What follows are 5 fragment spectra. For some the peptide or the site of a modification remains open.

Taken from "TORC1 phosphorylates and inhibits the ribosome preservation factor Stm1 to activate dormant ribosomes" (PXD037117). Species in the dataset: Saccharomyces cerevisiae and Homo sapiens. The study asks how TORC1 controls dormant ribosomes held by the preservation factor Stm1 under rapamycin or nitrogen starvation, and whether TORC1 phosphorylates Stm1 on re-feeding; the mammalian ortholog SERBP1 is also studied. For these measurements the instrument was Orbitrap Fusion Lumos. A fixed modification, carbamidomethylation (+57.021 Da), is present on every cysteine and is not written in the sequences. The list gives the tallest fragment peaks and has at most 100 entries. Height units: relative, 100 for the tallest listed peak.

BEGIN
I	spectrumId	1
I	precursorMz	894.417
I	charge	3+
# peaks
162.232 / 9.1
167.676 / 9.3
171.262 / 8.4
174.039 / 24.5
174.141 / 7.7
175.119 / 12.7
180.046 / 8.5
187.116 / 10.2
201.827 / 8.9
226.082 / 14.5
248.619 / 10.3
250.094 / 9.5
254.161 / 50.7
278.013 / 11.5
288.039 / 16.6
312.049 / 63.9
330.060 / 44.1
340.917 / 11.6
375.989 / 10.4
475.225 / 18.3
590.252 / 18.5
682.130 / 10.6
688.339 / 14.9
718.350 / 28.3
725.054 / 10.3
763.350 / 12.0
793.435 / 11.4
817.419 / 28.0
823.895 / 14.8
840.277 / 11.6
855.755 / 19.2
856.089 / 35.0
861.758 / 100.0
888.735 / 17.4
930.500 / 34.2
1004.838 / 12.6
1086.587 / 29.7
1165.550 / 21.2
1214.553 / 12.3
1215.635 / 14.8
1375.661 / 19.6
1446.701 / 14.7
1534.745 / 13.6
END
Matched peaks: 175.119 = y1, 475.225 = y4, 590.252 = y5, 718.350 = y6, 817.419 = y7, 930.500 = y8, 1086.587 = y10, 1215.635 = y11, 1375.661 = y12, 688.339 = y12(2+), 1446.701 = y13, 1214.553 = y22(2+), 254.161 = b2, 763.350 = b7, 1165.550 = y22-98(2+), 793.435 = b8-98, 861.758 = precursor-98(3+), 888.735 = precursor-17(3+)
Sequence: RPS(+79.97)VTAAQQESACEGVLVKDQGDR
Confidence: 65%
Lower-ranked matches: RPSVT(+79.97)AAQQESACEGVLVKDQGDR (prob. 30%)
The fragments leave the site open.

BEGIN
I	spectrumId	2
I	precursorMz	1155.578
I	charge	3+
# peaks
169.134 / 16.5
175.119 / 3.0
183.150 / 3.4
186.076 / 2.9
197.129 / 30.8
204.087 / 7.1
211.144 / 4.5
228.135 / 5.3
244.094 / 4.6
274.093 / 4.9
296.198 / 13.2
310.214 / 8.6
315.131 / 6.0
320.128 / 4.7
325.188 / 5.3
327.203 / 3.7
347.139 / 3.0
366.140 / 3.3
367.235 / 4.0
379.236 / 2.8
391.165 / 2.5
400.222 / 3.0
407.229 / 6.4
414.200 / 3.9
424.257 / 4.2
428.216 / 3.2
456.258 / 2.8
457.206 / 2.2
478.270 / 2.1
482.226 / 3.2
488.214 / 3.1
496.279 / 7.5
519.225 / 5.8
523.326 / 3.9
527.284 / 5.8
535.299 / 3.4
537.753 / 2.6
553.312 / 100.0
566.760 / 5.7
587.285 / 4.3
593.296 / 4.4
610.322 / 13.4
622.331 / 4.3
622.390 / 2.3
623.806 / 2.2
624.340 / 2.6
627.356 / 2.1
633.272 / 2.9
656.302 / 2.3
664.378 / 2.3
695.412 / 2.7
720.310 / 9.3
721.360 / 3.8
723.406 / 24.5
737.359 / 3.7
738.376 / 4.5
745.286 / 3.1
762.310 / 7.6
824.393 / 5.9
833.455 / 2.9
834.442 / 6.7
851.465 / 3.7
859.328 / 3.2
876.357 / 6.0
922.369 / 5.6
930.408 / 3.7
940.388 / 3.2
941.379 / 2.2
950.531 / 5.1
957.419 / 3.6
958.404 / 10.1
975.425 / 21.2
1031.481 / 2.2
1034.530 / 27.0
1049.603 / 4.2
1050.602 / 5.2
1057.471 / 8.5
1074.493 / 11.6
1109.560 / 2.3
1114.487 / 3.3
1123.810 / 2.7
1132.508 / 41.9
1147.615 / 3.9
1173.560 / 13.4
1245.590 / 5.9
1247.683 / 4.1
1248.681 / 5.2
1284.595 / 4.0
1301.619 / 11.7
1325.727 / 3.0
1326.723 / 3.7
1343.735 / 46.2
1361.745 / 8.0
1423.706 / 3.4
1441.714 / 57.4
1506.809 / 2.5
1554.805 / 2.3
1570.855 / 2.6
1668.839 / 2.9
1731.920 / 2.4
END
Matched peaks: 175.119 = y1, 456.258 = y4, 553.312 = y5, 720.310 = y6, 922.369 = y8, 1132.508 = y10, 566.760 = y10(2+), 1245.590 = y11, 1441.714 = y13, 721.360 = y13(2+), 1554.805 = y14, 1668.839 = y15, 320.128 = b3, 391.165 = b4, 519.225 = b5, 633.272 = b6, 762.310 = b7, 876.357 = b8, 975.425 = b9, 1074.493 = b10, 1173.560 = b11, 1301.619 = b12, 535.299 = y5-18, 622.331 = y6-98, 737.359 = y7-98, 824.393 = y8-98, 1034.530 = y10-98, 1114.487 = y10-18, 1147.615 = y11-98, 1343.735 = y13-98, 1423.706 = y13-18, 1570.855 = y15-98, 745.286 = b7-17, 859.328 = b8-17, 957.419 = b9-18, 958.404 = b9-17, 1057.471 = b10-17, 1109.560 = b11-64, 1284.595 = b12-17, 169.134 = int PV-28, 183.150 = int IP-28, 197.129 = int PV, 211.144 = int IP, 228.135 = int VQ, 244.094 = int NE, 296.198 = int PVV, 310.214 = int IPV, 315.131 = int AEN, 325.188 = int VQP, 327.203 = int VVQ, 347.139 = int M(+15.99)AQ, 367.235 = int PVVA, 414.200 = int VAEN, 424.257 = int VVQP, 428.216 = int AENI, 457.206 = int NENV, 496.279 = int PVVAE, 610.322 = int PVVAEN
Sequence: ATM(+15.99)AQNENVVVQPVVAENIPVIPLSDS(+79.97)PPPSR
Confidence: 99%
Lower-ranked matches: none close
Explained intensity: 78% | Order not shown by the fragments: A1-M3, P13-E17, P20-V21, P23-L24, S25-D26, P29-S31

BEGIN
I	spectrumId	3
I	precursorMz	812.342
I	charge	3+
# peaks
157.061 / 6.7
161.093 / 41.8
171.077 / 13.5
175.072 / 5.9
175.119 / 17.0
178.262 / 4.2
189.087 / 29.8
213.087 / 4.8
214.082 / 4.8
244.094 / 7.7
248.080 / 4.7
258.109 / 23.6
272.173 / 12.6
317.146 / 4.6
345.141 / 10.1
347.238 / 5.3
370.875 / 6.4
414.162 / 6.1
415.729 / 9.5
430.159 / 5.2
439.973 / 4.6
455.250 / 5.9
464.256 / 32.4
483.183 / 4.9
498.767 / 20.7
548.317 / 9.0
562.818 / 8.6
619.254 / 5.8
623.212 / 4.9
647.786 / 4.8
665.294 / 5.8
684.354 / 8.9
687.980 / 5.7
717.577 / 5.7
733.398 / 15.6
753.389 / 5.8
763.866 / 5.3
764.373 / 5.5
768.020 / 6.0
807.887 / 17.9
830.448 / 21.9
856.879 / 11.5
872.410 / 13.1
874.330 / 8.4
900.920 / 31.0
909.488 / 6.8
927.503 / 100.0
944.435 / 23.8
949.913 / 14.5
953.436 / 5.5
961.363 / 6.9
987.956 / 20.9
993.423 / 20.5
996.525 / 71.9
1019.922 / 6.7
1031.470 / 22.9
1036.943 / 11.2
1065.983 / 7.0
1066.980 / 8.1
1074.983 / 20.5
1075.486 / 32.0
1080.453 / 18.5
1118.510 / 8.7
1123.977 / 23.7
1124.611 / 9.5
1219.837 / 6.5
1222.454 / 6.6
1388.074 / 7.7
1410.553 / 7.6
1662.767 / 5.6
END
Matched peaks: 175.119 = y1, 548.317 = y5, 733.398 = y7, 830.448 = y8, 415.729 = y8(2+), 927.503 = y9, 464.256 = y9(2+), 856.879 = y16(2+), 949.913 = y18(2+), 993.423 = y19(2+), 1036.943 = y20(2+), 1080.453 = y21(2+), 1123.977 = y22(2+), 189.087 = b2, 909.488 = y9-18, 455.250 = y9-18(2+), 996.525 = y10-98, 498.767 = y10-98(2+), 1124.611 = y11-98, 562.818 = y11-98(2+), 684.354 = y14-98(2+), 764.373 = y15-98(2+), 807.887 = y16-98(2+), 872.410 = y17-98(2+), 900.920 = y18-98(2+), 944.435 = y19-98(2+), 987.956 = y20-98(2+), 1031.470 = y21-98(2+), 1074.983 = y22-98(2+), 1118.510 = y23-98(2+), 171.077 = b2-18, 258.109 = b3-18, 345.141 = b4-18, 1410.553 = b15-98, 161.093 = a2, 157.061 = int SS-18, 175.072 = int SS, 244.094 = int AGD, 1075.486 = y22-98(2+) 13C
Sequence: TSSSSSGESCAGDKS(+79.97)PPGQASSKR
Confidence: 99%
Lower-ranked matches: none close
Explained intensity: 81% | Order not shown by the fragments: T1-S2, G7-E8, S9-S15, G18-Q19, A20-K23

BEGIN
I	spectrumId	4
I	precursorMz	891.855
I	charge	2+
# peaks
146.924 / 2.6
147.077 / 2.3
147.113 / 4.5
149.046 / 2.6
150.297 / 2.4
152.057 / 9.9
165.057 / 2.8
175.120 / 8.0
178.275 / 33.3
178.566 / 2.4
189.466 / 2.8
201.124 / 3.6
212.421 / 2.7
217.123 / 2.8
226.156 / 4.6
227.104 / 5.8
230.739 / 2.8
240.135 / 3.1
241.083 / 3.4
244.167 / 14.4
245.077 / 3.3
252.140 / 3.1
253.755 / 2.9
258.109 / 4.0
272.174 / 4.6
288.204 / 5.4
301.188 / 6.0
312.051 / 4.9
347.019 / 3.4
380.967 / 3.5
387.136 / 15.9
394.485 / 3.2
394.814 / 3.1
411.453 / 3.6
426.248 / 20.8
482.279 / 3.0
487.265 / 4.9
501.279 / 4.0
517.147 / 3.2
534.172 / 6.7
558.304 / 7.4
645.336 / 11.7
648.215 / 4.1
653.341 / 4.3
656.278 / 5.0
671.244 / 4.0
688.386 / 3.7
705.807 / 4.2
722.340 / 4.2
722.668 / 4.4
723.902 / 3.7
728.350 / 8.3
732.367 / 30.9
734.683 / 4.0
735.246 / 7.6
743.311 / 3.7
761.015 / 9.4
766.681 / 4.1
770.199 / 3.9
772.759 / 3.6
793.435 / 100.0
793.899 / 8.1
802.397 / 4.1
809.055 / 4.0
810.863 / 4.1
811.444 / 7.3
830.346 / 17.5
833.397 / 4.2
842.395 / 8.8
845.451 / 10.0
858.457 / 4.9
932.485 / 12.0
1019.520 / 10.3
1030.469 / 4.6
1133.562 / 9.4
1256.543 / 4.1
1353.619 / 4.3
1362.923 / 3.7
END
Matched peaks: 175.120 = y1, 288.204 = y2, 656.278 = y6, 743.311 = y7, 830.346 = y8, 1030.469 = y10, 258.109 = b2, 501.279 = y5-98, 558.304 = y6-98, 645.336 = y7-98, 732.367 = y8-98, 845.451 = y9-98, 932.485 = y10-98, 1019.520 = y11-98, 1133.562 = y12-98, 241.083 = b2-17, 387.136 = b3-18, 534.172 = b4-18, 648.215 = b5-18, 735.246 = b6-18
Sequence: EQM(+15.99)M(+15.99)NSSISSGSGS(+79.97)LR
Confidence: 55%
Lower-ranked matches: EQM(+15.99)M(+15.99)NSSISSGS(+79.97)GSLR (prob. 45%)
The fragments leave the site open.

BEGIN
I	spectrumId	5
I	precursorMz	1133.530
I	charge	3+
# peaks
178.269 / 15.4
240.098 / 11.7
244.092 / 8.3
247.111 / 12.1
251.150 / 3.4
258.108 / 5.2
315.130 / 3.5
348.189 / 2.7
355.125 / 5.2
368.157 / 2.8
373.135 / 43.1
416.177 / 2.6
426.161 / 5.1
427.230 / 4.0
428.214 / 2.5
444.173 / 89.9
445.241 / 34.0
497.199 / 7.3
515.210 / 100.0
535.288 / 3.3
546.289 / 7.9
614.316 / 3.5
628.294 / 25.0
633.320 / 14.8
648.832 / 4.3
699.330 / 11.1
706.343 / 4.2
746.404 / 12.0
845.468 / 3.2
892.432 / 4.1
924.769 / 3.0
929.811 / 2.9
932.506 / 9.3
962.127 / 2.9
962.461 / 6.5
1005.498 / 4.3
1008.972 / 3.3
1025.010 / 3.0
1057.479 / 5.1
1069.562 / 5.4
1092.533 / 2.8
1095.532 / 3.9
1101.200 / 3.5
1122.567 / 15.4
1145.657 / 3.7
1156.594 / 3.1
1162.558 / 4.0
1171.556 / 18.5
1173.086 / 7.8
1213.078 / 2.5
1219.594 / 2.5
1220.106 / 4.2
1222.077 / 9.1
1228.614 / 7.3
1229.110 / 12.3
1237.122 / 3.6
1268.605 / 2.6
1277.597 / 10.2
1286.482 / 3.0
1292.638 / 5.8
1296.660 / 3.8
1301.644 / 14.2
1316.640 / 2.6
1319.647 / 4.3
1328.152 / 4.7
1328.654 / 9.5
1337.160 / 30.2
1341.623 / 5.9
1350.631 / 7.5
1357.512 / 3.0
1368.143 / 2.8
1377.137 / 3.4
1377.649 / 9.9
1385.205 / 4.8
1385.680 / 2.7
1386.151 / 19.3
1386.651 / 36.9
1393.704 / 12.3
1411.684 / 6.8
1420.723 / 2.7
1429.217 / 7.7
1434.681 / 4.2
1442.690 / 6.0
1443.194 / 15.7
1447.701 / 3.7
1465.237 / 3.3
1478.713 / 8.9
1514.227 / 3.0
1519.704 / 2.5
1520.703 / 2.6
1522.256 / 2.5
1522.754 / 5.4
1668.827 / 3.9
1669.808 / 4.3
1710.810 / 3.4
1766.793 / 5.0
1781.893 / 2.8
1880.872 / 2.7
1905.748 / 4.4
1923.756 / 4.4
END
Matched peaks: 348.189 = y3, 445.241 = y4, 546.289 = y5, 633.320 = y6, 746.404 = y7, 845.468 = y8, 932.506 = y9, 1069.562 = y10, 535.288 = y10(2+), 1156.594 = y11, 614.316 = y12(2+), 1766.793 = y17, 1008.972 = y19(2+), 1171.556 = y22(2+), 1222.077 = y23(2+), 1350.631 = y25(2+), 1386.151 = y26(2+), 1442.690 = y27(2+), 258.108 = b2, 373.135 = b3, 444.173 = b4, 515.210 = b5, 628.294 = b6, 699.330 = b7, 1057.479 = b10, 1519.704 = b14, 427.230 = y4-18, 428.214 = y4-17, 1296.660 = y13-98, 648.832 = y13-98(2+), 1411.684 = y14-98, 706.343 = y14-98(2+), 1668.827 = y17-98, 1781.893 = y18-98, 1122.567 = y22-98(2+), 1162.558 = y22-18(2+), 1173.086 = y23-98(2+), 1213.078 = y23-18(2+), 1237.122 = y24-98(2+), 1301.644 = y25-98(2+), 1341.623 = y25-18(2+), 1337.160 = y26-98(2+), 1377.137 = y26-18(2+), 1393.704 = y27-98(2+), 1429.217 = y28-98(2+), 1522.256 = y30-98(2+), 240.098 = b2-18, 355.125 = b3-18, 426.161 = b4-18, 497.199 = b5-18, 416.177 = a4, 244.092 = int QD, 251.150 = int HL, 315.130 = int QDA, 1377.649 = y26-18(2+) 13C, 1386.651 = y26(2+) 13C, 1443.194 = y27(2+) 13C, 1520.703 = b14 13C, 1522.754 = y30-98(2+) 13C, 1669.808 = y17-98 13C
Sequence: (+42.01)-SQDAAIAEQTPVEHLSAVDS(+79.97)ASHSVLSTPSNK
Confidence: 95%
Lower-ranked matches: none close
Explained intensity: 79% | Order not shown by the fragments: S1-Q2, E8-Q9, P11-E13, S16-S20, S30-K32